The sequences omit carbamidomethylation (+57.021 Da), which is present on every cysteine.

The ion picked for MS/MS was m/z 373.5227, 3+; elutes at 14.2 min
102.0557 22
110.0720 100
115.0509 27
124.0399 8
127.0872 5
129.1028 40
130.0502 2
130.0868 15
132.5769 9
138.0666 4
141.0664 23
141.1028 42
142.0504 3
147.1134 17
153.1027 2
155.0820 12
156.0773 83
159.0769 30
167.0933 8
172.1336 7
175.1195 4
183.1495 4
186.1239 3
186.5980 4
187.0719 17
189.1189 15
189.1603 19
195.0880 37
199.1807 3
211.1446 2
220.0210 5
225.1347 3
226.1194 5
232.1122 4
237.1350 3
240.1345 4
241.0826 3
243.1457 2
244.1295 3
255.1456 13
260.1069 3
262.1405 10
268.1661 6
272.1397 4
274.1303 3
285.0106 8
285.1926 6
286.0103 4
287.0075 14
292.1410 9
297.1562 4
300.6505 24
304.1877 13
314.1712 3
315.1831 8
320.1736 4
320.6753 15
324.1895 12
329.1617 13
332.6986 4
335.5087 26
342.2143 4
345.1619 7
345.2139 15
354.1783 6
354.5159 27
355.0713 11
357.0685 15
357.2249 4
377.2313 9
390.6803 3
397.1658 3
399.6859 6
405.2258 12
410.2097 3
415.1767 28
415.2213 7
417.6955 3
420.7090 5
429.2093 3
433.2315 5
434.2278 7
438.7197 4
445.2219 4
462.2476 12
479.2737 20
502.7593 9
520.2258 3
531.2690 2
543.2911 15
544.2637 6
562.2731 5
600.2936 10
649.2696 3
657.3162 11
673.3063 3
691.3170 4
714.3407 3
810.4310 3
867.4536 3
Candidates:
- HGPLGK(+114.04)CVH, 99%
Modifications: a diglycine remnant of ubiquitin on K6
Chemical formula: C47H75N17O13S
Cleavages seen: 7 of 8
From protein: Nuclear protein localization protein 4 homolog (NPLOC4, Q8TAT6)
Species: Homo sapiens
Cleavage: one end was not made by the enzyme
Residues whose order the peaks leave open: H1-G2
Marked peaks: immonium H = 110.07; y1-H2O = 138.07; y1 = 156.08; a2 = 167.09; b2 = 195.09; y2-H2O = 237.14; y2 = 255.15; int(GPL) = 268.17; b3-H2O = 274.13; b3 = 292.14; y4^2 = 329.16; a4 = 377.23; y3-H2O = 397.17; b4 = 405.23; y3 = 415.18; b5 = 462.25; y4 = 657.32; y5 = 714.34

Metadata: organism=Homo sapiens. Sample details: strain: U2OS; material: cells; treatment: MG132 (proteasome inhibitor); dose: 10 µM; time: 4 h; medium: DMEM with 10% fetal bovine serum; extract: diGly (K-ε-GG) antibody enrichment; fraction: pool P2. Peptides were produced with trypsin as the protease. For these measurements the instrument was Q Exactive and fragmentation was done by HCD.